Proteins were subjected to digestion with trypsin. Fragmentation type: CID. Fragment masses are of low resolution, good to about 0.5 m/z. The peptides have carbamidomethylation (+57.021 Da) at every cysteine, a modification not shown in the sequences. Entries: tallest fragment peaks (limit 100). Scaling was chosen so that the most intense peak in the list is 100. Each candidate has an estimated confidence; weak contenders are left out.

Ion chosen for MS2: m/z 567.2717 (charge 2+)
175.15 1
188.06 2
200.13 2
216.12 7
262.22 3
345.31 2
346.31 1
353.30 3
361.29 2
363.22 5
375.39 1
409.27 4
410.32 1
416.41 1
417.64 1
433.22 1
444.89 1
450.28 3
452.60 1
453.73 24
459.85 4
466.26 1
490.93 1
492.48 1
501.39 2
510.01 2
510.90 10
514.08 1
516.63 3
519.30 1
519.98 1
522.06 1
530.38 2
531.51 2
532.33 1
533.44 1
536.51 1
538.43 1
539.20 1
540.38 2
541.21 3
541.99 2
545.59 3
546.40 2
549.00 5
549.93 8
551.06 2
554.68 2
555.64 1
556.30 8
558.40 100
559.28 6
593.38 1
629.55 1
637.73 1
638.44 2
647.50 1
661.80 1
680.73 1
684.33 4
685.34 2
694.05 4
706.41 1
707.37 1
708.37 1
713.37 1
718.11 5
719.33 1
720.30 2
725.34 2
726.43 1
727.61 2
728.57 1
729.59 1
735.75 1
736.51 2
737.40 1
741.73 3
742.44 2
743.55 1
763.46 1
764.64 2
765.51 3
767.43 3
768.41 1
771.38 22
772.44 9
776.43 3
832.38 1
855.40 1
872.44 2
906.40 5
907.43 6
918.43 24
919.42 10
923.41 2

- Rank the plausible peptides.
  1. NTFSQFFSR: 0.99

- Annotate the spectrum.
  188.06 = a2 | 216.12 = b2 | 262.22 = y2 | 345.31 = b3-H2O | 363.22 = b3 | 409.27 = y3 | 410.32 = y3 13C | 450.28 = b4 | 459.85 = y7++ | 556.30 = y4 | 558.40 = precursor-H2O++ | 684.33 = y5 | 685.34 = y5 13C | 771.38 = y6 | 772.44 = y6 13C | 918.43 = y7 | 919.42 = y7 13C

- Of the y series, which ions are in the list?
  y2, y3, y4, y5, y6 and y7.

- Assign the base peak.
  mz=558.40; ion=precursor-H2O++; description=the whole peptide after loss of water

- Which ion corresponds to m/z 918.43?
  Ion: y7. m/z: 918.43. Corresponds to the last 7 residues (FSQFFSR), charge 1+.